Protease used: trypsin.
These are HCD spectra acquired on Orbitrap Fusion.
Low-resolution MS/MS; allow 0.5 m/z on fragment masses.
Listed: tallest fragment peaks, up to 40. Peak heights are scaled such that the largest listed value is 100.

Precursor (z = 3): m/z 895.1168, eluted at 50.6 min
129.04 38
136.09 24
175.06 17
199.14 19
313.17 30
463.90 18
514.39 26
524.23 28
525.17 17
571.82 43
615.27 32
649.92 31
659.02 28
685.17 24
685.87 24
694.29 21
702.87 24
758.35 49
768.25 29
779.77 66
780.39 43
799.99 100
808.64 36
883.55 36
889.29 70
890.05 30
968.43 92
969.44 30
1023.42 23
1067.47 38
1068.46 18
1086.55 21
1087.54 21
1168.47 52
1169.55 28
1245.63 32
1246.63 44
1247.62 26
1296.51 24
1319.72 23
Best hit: LLRFASTHTDSSAQTVSLEDYVSR (confidence 99%)
Modifications: none
Backbone bonds with an ion: 13 of 23
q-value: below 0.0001
Residues the ladder does not order: L1-H8, S17-L18, Y21-S23
Peak labels: {"175.06": "y1", "524.23": "y4", "768.25": "y6", "968.43": "y8", "1067.47": "y9", "1168.47": "y10", "1296.51": "y11", "463.90": "b8^2", "514.39": "b9^2", "571.82": "b10^2", "615.27": "b11^2", "659.02": "b12^2", "694.29": "b13^2", "758.35": "b14^2", "1023.42": "b19^2", "649.92": "b12-18^2", "799.99": "b15-18^2", "199.14": "a2", "889.29": "p-18^3", "136.09": "imm Y", "969.44": "y8 M+1", "1068.46": "y9 M+1", "1169.55": "y10 M+1"}